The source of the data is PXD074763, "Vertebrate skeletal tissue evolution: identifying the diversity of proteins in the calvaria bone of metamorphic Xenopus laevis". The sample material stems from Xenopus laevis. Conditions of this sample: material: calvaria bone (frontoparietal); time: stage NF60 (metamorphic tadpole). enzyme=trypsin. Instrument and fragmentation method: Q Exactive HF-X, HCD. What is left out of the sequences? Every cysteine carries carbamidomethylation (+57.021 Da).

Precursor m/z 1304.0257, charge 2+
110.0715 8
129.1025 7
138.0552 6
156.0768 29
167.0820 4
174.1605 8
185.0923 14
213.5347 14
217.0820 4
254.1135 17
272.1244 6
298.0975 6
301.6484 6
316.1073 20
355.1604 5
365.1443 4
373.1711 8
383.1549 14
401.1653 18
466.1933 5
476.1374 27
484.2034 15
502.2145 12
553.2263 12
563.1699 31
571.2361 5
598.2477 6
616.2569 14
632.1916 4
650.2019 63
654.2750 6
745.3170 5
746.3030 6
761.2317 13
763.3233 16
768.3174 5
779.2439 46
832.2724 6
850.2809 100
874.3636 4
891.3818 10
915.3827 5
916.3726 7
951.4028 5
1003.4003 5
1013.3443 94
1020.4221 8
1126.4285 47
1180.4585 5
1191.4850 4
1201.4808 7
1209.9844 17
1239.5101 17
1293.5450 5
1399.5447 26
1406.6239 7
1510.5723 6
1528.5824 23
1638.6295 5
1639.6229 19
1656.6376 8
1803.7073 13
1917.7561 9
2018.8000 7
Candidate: STPSSETNFQECLLYAESSCCH, 90%; STPSESTNFQECLLYAESSCCH, 10%
The peaks leave doubt about the order of one residue pair.
Elemental formula: C106H159N29O42S3
Calculated monoisotopic mass: 2606.0360 Da
Error: +0.3 ppm
Order not shown by the fragments: S1-T2, P3-S4, S5-E6
Interpreted peaks, assuming the first: 110.0715 (Imm-H) | 156.0768 (y1) | 167.0820 (internal-PS-H2O) | 185.0923 (internal-PS) | 217.0820 (internal-SE) | 254.1135 (internal-PSS-H2O) | 272.1244 (internal-PSS) | 298.0975 (y2-H2O) | 316.1073 (y2) | 355.1604 (b4-H2O) | 373.1711 (b4) | 401.1653 (internal-PSSE) | 476.1374 (y3) | 502.2145 (internal-PSSET) | 563.1699 (y4) | 571.2361 (b6-H2O) | 616.2569 (internal-PSSETN) | 632.1916 (y5-H2O) | 650.2019 (y5) | 761.2317 (y6-H2O) | 779.2439 (y6) | 832.2724 (y7-H2O) | 850.2809 (y7) | 951.4028 (b9) | 1013.3443 (y8) | 1126.4285 (y9) | 1191.4850 (b11-NH3) | 1201.4808 (y20-NH3++) | 1209.9844 (y20++) | 1239.5101 (y10) | 1399.5447 (y11) | 1510.5723 (y12-H2O) | 1528.5824 (y12) | 1638.6295 (y13-H2O) | 1639.6229 (y13-NH3) | 1656.6376 (y13) | 1803.7073 (y14) | 1917.7561 (y15) | 2018.8000 (y16)